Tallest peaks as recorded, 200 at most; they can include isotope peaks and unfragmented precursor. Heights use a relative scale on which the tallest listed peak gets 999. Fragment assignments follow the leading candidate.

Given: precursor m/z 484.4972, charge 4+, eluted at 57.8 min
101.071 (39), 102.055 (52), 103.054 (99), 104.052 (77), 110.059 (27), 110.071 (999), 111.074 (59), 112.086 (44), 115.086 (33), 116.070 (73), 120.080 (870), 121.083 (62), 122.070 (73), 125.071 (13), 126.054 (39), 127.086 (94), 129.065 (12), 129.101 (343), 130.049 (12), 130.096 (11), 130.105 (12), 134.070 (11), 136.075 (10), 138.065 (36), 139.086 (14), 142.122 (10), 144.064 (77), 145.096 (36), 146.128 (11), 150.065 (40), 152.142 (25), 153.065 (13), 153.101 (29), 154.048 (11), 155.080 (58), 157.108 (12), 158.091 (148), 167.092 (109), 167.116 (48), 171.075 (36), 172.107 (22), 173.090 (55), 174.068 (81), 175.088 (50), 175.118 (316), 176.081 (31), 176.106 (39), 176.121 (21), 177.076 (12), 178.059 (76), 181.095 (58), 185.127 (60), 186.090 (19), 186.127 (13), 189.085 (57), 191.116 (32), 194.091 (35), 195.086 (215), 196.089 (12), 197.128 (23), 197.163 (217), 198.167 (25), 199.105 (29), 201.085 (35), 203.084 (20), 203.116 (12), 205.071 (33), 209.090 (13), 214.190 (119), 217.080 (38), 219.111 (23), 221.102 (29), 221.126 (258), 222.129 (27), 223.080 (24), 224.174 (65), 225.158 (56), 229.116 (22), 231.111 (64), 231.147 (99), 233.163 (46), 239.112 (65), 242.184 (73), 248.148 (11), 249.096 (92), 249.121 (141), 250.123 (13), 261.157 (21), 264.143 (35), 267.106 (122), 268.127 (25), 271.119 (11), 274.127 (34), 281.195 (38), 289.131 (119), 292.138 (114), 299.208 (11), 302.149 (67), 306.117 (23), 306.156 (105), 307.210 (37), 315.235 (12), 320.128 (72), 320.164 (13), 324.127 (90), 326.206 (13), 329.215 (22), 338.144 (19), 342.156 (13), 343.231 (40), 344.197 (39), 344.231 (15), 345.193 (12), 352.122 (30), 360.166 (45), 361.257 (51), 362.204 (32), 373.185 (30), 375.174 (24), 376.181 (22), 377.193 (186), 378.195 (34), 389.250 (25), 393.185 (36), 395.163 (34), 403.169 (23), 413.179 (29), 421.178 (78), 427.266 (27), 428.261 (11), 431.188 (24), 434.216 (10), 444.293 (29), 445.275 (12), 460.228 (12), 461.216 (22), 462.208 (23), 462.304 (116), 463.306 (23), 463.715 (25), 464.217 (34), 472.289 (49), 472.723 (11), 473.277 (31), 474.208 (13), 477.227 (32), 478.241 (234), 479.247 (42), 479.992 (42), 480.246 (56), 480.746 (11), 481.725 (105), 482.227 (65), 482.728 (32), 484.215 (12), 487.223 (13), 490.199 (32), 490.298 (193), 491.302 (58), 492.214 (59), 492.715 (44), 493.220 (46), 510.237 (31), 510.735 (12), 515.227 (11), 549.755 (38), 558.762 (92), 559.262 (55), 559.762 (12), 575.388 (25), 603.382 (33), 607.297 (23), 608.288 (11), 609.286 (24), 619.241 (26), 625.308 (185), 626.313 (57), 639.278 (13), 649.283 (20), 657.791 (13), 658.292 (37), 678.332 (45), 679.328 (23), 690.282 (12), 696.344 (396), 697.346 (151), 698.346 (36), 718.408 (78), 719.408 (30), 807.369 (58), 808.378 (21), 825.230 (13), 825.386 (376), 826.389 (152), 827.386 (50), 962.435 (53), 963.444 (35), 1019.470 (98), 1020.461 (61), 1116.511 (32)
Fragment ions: immonium H 110.071; immonium F 120.080; y6 696.344; y7 825.386; y1 175.118; internal TF-CO 221.126; y4 478.241; internal GH 195.086; b4 490.298; y3 377.193; y5 625.308; y7 13C 826.389; y6 13C 697.346; y1-NH3 158.091; internal TF 249.121; internal HE 267.106; a2 214.190; y2-NH3 289.131; a4 462.304; internal PGH 292.138; internal GH-CO 167.092; y8 2+ 481.725; y2 306.156; y9 1019.470; internal PG-CO 127.086; internal HE-H2O 249.096; y10 2+ 558.762; internal GHE 324.127; internal PGHE 421.178; b6 718.408; immonium M 104.052; b2 242.184; internal HE-CO 239.112; y8 2+ 13C 482.227; b2-H2O 224.174; y4-NH3 2+ 231.111; immonium F 13C 121.083; internal PGHEA 492.214; immonium H 13C 111.074; y7-H2O 807.369; internal PG 155.080; internal TP-H2O 181.095; b4 13C 491.302; internal DT-CO 189.085; y5 13C 626.313; precursor-H2O 4+ 13C 480.246; b2-NH3 225.158; internal TA 173.090; y10 2+ 13C 559.262; y8 962.435; immonium E 102.055; y7 13C2 827.386; internal AM-CO 175.088; b4-H2O 472.289; internal FI-CO 233.163; y6-H2O 678.332; y3-NH3 360.166; immonium R-NH3 112.086; y4 13C 479.247; precursor-H2O 4+ 479.992; b3 343.231; internal DT 217.080; y10-H2O 2+ 549.755; y12-NH3 2+ 658.292; internal TPGH 393.185; y6 13C2 698.346; internal TA-CO 145.096; y8 13C 963.444; internal EA 201.085; internal GHEA 395.163; y3 13C 378.195; b5 603.382; internal TFID 477.227; internal AF-CO 191.116; y8 2+ 13C2 482.728; internal ITF 362.204; y10 1116.511; b4-NH3 473.277; y9 2+ 510.237; b6 13C 719.408; internal TP 199.105; internal TF-CO 13C 222.129; a5 575.388; y11 2+ 609.286; internal GHE-H2O 306.117; a4 13C 463.306; internal AF 219.111; y5-H2O 607.297; internal ID 229.116; internal FID 376.181; y4-NH3 461.216; y7-H2O 13C 808.378; internal FI 261.157; y1 13C 176.121; internal AM 203.084; internal HEA 338.144; b3 13C 344.231; b3-NH3 326.206; internal TF 13C 250.123; y12-H2O 2+ 657.791; a3 315.235; y9 2+ 13C 510.735; internal GH 13C 196.089; y4-H2O 460.228; y1-H2O 157.108; y10 2+ 13C2 559.762; y8-H2O 2+ 472.723
Shortlist:
  KITFIDTPGHEAFTAMR (0.99)
PTMs: none; Elemental formula: C87H135N23O25S; Mass error: -6.4 ppm; Intensity explained: 74%; Bond coverage: 15 of 16; Protein match: Translation initiation factor IF-2 (infB, Q8CJQ8); Residues: 580-596

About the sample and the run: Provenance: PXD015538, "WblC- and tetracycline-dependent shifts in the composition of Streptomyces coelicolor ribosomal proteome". The sample was sourced from Streptomyces coelicolor A3(2). The sample: strain: A3(2); material: 70S ribosome fraction; genotype: wblC deletion mutant; treatment: tetracycline; dose: 0.25 µg/ml; time: 2 h. Enzyme: trypsin. Note that the data were acquired on Q Exactive with HCD fragmentation.